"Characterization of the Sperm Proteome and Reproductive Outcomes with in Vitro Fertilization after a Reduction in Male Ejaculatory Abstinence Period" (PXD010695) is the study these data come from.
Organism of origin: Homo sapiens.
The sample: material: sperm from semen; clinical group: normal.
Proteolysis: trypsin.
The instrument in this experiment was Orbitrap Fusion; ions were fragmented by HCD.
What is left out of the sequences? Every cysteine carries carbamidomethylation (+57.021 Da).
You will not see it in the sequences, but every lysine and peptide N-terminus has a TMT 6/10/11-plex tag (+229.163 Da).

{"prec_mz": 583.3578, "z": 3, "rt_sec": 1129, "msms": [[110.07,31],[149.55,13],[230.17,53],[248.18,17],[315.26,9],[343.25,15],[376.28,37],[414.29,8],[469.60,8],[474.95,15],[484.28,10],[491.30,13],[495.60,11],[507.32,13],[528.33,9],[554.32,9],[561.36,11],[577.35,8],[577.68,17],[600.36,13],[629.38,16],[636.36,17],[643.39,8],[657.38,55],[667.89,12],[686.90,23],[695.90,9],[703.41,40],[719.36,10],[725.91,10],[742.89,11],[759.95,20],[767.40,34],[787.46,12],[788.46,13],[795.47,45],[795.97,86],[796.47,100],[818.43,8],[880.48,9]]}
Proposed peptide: LANISGKDDK
Reliability: 99%
Modifications: only the fixed ones
Monoisotopic mass: 1747.0448 Da
Precursor mass error: +3.8 ppm
Share of listed intensity explained: 31%
Bond coverage: 6 of 9
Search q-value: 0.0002
Protein: Cilia-and flagella-associated protein 96 (CFAP96, A7E2U8)
Position in protein: 262-271
Measured neutral mass: 1747.052 Da
Stretches of unproven order: S5-D8
Peak annotations:
230.17 cleaved tag
315.26 a1
343.25 b1
376.28 y1
414.29 b2
491.30 y2
528.33 b3
554.32 y6^2
577.35 prec-H2O^3
577.68 prec-NH3^3
629.38 b8^2
667.89 y8^2
686.90 b9^2
703.41 y9^2